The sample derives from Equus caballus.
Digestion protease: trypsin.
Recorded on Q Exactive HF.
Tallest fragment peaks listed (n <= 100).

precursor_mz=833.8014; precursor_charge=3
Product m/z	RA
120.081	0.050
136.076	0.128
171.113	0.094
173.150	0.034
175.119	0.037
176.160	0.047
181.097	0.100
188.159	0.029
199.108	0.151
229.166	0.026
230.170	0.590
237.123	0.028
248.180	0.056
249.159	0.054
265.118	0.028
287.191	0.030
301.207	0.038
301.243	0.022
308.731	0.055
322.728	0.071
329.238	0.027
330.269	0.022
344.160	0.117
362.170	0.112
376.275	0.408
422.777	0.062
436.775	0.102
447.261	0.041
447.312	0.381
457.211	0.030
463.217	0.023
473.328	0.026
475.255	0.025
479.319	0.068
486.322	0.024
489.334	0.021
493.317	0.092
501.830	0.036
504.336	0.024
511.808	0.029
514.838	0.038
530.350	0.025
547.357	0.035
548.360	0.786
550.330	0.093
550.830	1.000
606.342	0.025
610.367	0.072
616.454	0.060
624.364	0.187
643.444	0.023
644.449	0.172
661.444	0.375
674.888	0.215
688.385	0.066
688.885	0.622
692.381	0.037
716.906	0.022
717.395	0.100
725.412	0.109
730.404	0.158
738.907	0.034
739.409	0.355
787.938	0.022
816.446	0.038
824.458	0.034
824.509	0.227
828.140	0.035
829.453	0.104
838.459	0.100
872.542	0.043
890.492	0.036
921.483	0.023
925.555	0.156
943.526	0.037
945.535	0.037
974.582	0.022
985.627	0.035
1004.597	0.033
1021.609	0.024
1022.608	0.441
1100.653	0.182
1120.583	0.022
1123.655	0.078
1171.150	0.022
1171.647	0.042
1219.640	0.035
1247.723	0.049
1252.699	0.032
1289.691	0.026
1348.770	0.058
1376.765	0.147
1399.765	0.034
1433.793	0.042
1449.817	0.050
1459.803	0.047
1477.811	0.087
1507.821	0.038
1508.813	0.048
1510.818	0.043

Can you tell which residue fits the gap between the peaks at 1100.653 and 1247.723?
Gap: 147.070 | Match: phenylalanine (F) | Residue mass: 147.068

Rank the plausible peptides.
(+229.16)-GK(+229.16)PMLDFETPTYITAK(+229.16) (confidence 99%)

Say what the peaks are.
376.275 y(1) +K(+229.16), 447.312 y(2) +A, 548.360 y(3) +T, 661.444 y(4) +I, 824.509 y(5) +Y, 925.555 y(6) +T, 1022.608 y(7) +P, 511.808 y(7)²⁺, 1123.655 y(8) +T, 1252.699 y(9) +E, 1399.765 y(10) +F, 287.191 b(1) +(+229.16)-G, 644.449 b(2) +K(+229.16), 322.728 b(2)²⁺, 872.542 b(4) +PM, 436.775 b(4)²⁺, 985.627 b(5) +L, 493.317 b(5)²⁺, 1100.653 b(6) +D, 550.830 b(6)²⁺, 1247.723 b(7) +F, 624.364 b(7)²⁺, 1376.765 b(8) +E, 688.885 b(8)²⁺, 1477.811 b(9) +T, 739.409 b(9)²⁺, 787.938 b(10)²⁺ +P, 838.459 b(11)²⁺ +T, 530.350 y(3)-H2O, 1004.597 y(7)-H2O, 1459.803 b(9)-H2O, 730.404 b(9)-H2O²⁺, 829.453 b(11)-H2O²⁺, 616.454 a(2), 1348.770 a(8), 1449.817 a(9), 828.140 prec-NH3³⁺, 171.113 int(TP-CO), 181.097 int(TP-H2O), 199.108 int(TP), 237.123 int(TY-CO), 265.118 int(TY), 344.160 int(PTY-H2O), 362.170 int(PTY), 457.211 int(PMLD), 463.217 int(TPTY), 475.255 int(PTYI), 120.081 Imm-F, 136.076 Imm-Y, 230.170 tag ion

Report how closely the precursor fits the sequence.
theoretical_mz=833.8094; error=-9.6 ppm.

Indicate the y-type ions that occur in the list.
y1, y2, y3, y4, y5, y6, y7, y8, y9 and y10.

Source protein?
Nebulin (NEB, F6U1P4), residues 7123 to 7138.

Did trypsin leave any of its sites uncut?
The peptide contains none.